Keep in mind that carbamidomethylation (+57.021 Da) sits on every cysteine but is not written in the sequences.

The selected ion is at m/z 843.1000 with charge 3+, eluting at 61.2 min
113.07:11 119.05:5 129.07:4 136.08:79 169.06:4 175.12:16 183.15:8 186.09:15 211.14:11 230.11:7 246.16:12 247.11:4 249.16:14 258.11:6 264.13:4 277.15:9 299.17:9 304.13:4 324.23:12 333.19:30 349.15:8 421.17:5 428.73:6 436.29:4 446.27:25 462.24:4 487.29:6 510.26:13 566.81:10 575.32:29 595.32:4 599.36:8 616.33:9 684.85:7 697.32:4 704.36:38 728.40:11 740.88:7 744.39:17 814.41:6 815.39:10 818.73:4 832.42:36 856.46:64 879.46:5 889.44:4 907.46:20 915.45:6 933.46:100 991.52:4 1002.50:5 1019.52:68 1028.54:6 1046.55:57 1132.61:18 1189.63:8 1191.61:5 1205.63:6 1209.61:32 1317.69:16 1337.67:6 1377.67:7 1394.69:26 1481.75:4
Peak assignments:
| m/z | ion |
|---|---|
| 175.12 | y1 +R |
| 246.16 | y2 +A |
| 333.19 | y3 +S |
| 446.27 | y4 +L |
| 575.32 | y5 +E |
| 704.36 | y6 +E |
| 832.42 | y7 +Q |
| 933.46 | y8 +T |
| 1046.55 | y9 +L |
| 1209.61 | y10 +Y |
| 1337.67 | y11 +Q |
| 1394.69 | y12 +G |
| 814.41 | y7-H2O |
| 815.39 | y7-NH3 |
| 915.45 | y8-H2O |
| 1028.54 | y9-H2O |
| 1377.67 | y12-NH3 |
| 1002.50 | b8-H2O |
| 183.15 | int PL-CO |
| 186.09 | int GQ |
| 211.14 | int PL |
| 230.11 | int TQ |
| 249.16 | int LY-CO |
| 258.11 | int EQ |
| 277.15 | int LY |
| 299.17 | int IGQ |
| 324.23 | int PLL |
| 349.15 | int GQY |
| 421.17 | int YEQ |
| 462.24 | int QYIG |
| 487.29 | int PLLY |
| 616.33 | int PLLYE |
| 744.39 | int PLLYEQ |
| 136.08 | Imm-Y |
Top hit: [Acetyl]-APLLYEQYIGQYLTQEELSAR [98%]
Mods: acetylation on the N-terminus
Error: +5.5 ppm
Share of listed intensity explained: 66%
From protein: Coiled-coil domain-containing protein 97 (CCDC97, Q96F63)
Position in protein: 181-201
Species: Homo sapiens
Observed mass: 2526.278 Da

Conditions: The origin of the sample is Homo sapiens. Proteins were digested with trypsin. Method used for fragmentation: HCD.